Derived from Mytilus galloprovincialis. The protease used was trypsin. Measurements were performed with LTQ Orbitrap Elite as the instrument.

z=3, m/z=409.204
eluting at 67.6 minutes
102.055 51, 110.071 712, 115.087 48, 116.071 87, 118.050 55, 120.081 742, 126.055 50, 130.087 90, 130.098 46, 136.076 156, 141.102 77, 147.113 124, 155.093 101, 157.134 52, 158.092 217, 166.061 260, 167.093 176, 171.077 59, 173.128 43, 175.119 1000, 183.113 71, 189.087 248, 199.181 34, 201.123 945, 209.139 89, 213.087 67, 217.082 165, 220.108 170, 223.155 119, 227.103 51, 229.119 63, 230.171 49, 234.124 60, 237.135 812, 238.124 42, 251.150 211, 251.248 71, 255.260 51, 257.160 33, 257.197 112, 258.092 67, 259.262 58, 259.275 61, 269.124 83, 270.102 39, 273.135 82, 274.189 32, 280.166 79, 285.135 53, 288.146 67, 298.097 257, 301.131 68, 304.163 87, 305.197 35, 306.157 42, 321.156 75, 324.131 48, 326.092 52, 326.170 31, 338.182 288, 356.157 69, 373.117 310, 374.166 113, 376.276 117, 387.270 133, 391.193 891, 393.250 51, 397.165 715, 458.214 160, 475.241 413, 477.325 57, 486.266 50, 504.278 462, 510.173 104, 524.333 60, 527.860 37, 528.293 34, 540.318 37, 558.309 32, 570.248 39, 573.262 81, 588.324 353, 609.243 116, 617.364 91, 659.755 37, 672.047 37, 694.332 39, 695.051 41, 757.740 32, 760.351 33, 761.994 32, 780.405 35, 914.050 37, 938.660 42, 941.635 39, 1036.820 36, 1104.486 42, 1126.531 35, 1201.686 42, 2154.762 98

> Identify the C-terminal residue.
R, arginine.

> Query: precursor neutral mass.
1224.590 Da. Working: subtract the proton mass 1.00728 from the m/z, then multiply by 3.

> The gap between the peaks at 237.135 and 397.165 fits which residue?
Here the gap is 160.030, a match for cysteine (C) with carbamidomethylation with its residue mass of 160.031.

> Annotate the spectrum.
175.119 (y1 +R) | 304.163 (y2 +E) | 391.193 (y3 +S) | 504.278 (y4 +L) | 617.364 (y5 +L) | 1126.531 (y9) | 237.135 (b2 +VH) | 397.165 (b3 +C[Carbamidomethyl]) | 609.243 (b5 +PD) | 158.092 (y1-NH3) | 374.166 (y3-NH3) | 486.266 (y4-H2O) | 209.139 (a2) | 326.170 (int. PDL) | 373.117 (int. C[Carbamidomethyl]PD) | 510.173 (int. HC[Carbamidomethyl]PD) | 102.055 (imm(E)) | 110.071 (imm(H))

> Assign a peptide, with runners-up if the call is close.
VHC[Carbamidomethyl]PDLLSER
Match confidence: very strong, 99%

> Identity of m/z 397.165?
That's b3 at m/z 397.165, in other words the first 3 residues (VHC), charge 1+.